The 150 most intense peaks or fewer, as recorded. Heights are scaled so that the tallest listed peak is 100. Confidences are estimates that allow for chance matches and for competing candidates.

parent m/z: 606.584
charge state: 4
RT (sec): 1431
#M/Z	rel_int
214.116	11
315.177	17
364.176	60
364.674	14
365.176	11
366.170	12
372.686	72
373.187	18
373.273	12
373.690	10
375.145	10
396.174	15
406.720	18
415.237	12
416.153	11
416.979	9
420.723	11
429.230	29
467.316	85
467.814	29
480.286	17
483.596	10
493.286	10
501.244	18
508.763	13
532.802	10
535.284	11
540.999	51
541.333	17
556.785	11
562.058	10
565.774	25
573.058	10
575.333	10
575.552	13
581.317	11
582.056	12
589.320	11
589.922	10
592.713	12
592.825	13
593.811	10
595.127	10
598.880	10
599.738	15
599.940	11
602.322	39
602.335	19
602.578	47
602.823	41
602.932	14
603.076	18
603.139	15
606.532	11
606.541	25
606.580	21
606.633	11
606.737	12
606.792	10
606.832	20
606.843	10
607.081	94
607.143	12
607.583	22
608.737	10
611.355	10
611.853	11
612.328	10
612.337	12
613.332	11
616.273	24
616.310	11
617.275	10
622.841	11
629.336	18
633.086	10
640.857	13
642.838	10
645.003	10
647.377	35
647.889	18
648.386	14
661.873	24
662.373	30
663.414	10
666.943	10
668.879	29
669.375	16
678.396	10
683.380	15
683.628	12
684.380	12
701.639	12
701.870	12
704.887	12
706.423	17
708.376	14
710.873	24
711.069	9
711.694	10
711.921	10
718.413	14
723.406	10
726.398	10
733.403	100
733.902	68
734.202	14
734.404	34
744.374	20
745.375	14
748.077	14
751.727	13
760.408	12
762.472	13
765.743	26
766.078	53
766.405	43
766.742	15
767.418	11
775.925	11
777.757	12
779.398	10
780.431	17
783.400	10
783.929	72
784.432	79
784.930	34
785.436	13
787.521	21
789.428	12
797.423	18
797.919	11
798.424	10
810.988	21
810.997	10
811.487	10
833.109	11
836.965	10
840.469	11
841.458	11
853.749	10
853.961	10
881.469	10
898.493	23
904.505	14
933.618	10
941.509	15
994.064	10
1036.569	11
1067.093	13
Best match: KSLYHDITGDTSGDYRKILLK [high]
Modified residues: none | Elemental formula: C108H175N29O34 | Theoretical neutral mass: 2422.2856 Da | Bonds covered: 9 of 20 | Species: Mus musculus | Neutral mass: 2422.307 Da
Ion assignments: 315.177 b5 2+, 364.176 b6-NH3 2+, 364.674 b6-NH3 2+ iso1, 365.176 b6-NH3 2+ iso2, 372.686 b6 2+, 373.187 b6 2+ iso1, 373.690 b6 2+ iso2, 416.153 internal YHD, 420.723 b7-NH3 2+, 429.230 b7 2+, 467.316 y7 2+, 467.814 y7 2+ iso1, 501.244 internal SLYH, 565.774 b10 2+, 602.322 prec-NH3 4+, 602.578 prec-NH3 4+ iso1, 602.823 prec-NH3 4+ iso2, 603.076 prec-NH3 4+ iso3, 606.580 prec 4+, 616.310 b11 2+, 629.336 b5, 647.377 y11 2+, 704.887 y12 2+, 733.403 y13 2+, 733.902 y13 2+ iso1, 734.404 y13 2+ iso2, 744.374 b6, 745.375 b6 iso1, 765.743 y20 3+, 766.078 y20 3+ iso1, 783.929 y14 2+, 784.432 y14 2+ iso1, 784.930 y14 2+ iso2, 785.436 y14 2+ iso3, 840.469 y15 2+, 933.618 y7

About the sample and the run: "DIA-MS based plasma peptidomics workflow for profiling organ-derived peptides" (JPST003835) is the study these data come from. The biological source of the sample is Mus musculus. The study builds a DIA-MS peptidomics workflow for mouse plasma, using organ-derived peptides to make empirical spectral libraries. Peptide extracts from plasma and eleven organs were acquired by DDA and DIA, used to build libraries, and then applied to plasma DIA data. The sample: material: kidney; extract: endogenous peptide extract. No protease was added before measurement. The mass spectrometer was timsTOF HT.